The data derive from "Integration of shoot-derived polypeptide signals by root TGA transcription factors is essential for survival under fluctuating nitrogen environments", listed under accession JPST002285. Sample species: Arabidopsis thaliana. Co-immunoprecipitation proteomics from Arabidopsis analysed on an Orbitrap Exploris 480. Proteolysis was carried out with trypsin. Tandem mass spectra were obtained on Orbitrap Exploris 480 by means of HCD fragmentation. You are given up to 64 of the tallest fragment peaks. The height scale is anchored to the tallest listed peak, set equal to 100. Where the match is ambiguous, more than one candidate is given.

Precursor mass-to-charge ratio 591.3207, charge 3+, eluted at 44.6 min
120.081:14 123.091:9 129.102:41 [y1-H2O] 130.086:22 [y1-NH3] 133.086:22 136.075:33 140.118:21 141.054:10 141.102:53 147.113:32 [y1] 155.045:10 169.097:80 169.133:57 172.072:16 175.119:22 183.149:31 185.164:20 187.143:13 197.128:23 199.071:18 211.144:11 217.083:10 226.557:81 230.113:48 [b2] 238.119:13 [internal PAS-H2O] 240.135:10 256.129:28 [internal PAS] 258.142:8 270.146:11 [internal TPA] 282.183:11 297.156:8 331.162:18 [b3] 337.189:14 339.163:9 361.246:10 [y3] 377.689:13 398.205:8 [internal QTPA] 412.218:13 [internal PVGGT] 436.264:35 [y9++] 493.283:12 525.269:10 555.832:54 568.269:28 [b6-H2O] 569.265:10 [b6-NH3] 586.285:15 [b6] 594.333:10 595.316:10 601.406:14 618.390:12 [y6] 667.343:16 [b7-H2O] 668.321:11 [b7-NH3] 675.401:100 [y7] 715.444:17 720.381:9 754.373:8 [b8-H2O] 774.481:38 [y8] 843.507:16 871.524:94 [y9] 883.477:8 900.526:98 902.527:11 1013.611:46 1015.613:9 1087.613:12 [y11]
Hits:
#1 TQTPASVSEPVGGTVTIK	99%
PTMs: none; Formula: C76H130N20O28; Error: +2.2 ppm; Intensity explained: 40%; Bonds covered: 10 of 17; Observed mass: 1770.940 Da; Specificity: one end was not made by the enzyme; Order taken from the database: T1-Q2, P4-S6, S8-E9, G13-V15, T16-I17